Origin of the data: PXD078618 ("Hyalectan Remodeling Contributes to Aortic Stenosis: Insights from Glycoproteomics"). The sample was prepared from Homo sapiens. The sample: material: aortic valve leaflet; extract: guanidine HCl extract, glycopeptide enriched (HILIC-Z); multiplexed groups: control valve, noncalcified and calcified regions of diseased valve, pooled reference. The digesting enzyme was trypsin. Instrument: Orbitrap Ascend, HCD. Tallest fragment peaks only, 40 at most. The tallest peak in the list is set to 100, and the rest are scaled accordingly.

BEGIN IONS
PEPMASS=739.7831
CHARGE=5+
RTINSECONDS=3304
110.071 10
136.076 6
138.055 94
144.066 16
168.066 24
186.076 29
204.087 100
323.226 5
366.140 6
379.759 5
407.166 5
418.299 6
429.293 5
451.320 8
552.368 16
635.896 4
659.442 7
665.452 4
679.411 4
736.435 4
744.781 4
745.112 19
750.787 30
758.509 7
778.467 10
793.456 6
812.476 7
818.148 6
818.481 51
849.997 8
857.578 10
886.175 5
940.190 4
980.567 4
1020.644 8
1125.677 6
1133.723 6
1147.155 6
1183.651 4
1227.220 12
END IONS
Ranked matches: {"[TMTpro]-LLQVVYLHSNN[Glycan:HexNAc4Hex3Fuc1]ITK[TMTpro]": 0.90}
Mods: a TMTpro tag on the N-terminus, an N-glycan of composition HexNAc4Hex3Fuc1 on N11 and a TMTpro tag on K14
Formula: C147[13C]14H266N26[15N]4O66
Calculated mass: 3693.8732 Da
Error: +1.6 ppm
Intensity explained: 87%
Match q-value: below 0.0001
Order not shown by the fragments: L2-Q3
Peak labels: y1 = 451.32, y2 = 552.37, y3 = 665.45, y6 = 980.57, b1 = 418.30, b3 = 659.44, b4 = 758.51, b5 = 857.58, b6 = 1020.64, b7 = 1133.72, b8^2 = 635.90, b9^2 = 679.41, b10^2 = 736.44, b11^2 = 793.46, b12^2 = 850.00, HexNAc fragment oxonium = 138.06, HexNAc fragment oxonium = 144.07, HexNAc-2H2O oxonium = 168.07, HexNAc-H2O oxonium = 186.08, HexNAc oxonium = 204.09, HexHexNAc oxonium = 366.14, Y0^3 = 750.79, Y1^3 = 818.48, Y2^3 = 886.18, Y3^3 = 940.19, Y0^2 = 1125.68, Y1^2 = 1227.22, H immonium = 110.07, Y immonium = 136.08